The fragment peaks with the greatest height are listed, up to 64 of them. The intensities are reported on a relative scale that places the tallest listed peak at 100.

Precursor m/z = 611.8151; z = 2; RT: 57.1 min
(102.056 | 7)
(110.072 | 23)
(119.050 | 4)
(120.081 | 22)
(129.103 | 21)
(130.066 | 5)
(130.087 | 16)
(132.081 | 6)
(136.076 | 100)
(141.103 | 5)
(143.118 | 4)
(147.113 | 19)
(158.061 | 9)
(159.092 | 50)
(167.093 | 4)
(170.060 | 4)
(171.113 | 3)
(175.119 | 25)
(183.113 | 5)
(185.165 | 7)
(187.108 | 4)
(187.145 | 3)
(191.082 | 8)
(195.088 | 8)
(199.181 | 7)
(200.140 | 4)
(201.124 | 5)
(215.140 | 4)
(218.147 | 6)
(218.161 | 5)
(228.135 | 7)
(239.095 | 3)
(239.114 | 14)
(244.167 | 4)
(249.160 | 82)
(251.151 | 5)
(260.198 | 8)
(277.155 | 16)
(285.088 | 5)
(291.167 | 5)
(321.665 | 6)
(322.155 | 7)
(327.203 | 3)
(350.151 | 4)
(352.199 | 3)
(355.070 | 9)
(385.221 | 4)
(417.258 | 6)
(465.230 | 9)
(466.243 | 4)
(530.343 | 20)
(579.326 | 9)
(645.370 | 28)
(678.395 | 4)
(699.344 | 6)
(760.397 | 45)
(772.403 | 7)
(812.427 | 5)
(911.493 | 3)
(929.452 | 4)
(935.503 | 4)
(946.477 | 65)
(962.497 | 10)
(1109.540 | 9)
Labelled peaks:
y1 +R	175.119
y2 +K(gg)	417.258
y3 +L	530.343
y4 +D	645.370
y5 +D	760.397
y6 +W	946.477
y7 +Y	1109.540
b2 +LY	277.155
y6-17	929.452
y6-17^2+	465.230
a2	249.160
int YW-28	322.155
int YW	350.151
immonium Y	136.076
immonium W	159.092
Top hit: LYWDDLK(gg)R
Assignment confidence: 0.99
Elemental formula: C56H83N15O16
Theoretical neutral mass: 1221.6142 Da
Precursor mass error: +1.2 ppm
Source protein: Transferrin receptor protein 1 (TFRC, P02786)
Position in protein: 122-129
Protein's organism: Homo sapiens
Order taken from the database: none

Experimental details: Sample organism: Homo sapiens. The peptides result from digestion with trypsin. Tandem mass spectra were obtained on Q Exactive by means of HCD fragmentation.